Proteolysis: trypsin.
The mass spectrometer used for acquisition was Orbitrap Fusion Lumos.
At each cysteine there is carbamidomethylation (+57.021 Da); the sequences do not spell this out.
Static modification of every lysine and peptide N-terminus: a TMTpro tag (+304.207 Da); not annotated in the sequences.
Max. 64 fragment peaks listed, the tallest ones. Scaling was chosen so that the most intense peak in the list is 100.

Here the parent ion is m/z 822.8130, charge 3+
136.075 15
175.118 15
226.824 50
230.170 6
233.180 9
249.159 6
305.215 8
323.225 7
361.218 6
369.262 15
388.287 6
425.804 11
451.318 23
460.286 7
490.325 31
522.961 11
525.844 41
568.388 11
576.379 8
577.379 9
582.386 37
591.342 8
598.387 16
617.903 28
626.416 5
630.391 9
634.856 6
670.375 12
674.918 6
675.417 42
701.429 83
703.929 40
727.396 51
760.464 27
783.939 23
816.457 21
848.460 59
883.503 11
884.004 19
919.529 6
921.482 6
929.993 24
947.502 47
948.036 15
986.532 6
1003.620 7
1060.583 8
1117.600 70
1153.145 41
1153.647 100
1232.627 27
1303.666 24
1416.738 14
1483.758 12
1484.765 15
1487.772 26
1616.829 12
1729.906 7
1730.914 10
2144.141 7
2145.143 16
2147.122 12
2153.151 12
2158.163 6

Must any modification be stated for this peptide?
No reportable modification.

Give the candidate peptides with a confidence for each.
KIEALADGIMDAGLVSVR
Posterior probability: 0.99

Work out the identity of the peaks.
175.118 is y1, 305.215 is tag ion, 361.218 is y3, 369.262 is b1++, 425.804 is b2++, 460.286 is y4, 490.325 is b3++, 525.844 is b4++, 582.386 is b5++, 617.903 is b6++, 630.391 is y6, 675.417 is b7++, 701.429 is y7, 703.929 is b8++, 760.464 is b9++, 816.457 is y8, 883.503 is b11++, 884.004 is b11++ isotope, 947.502 is y9, 1060.583 is y10, 1117.600 is y11, 1232.627 is y12, 1303.666 is y13, 1416.738 is y14, 1616.829 is y16, 1729.906 is y17, 1730.914 is y17 isotope

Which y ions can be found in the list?
y1, y3, y4, y6, y7, y8, y9, y10, y11, y12, y13, y14, y16 and y17.

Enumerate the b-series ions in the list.
b1, b2, b3, b4, b5, b6, b7, b8, b9 and b11.

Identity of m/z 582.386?
m/z 582.386 is b5++: the first 5 residues (KIEAL), charge 2+.

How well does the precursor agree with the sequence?
Computed m/z 822.8130, giving 0.0 ppm error.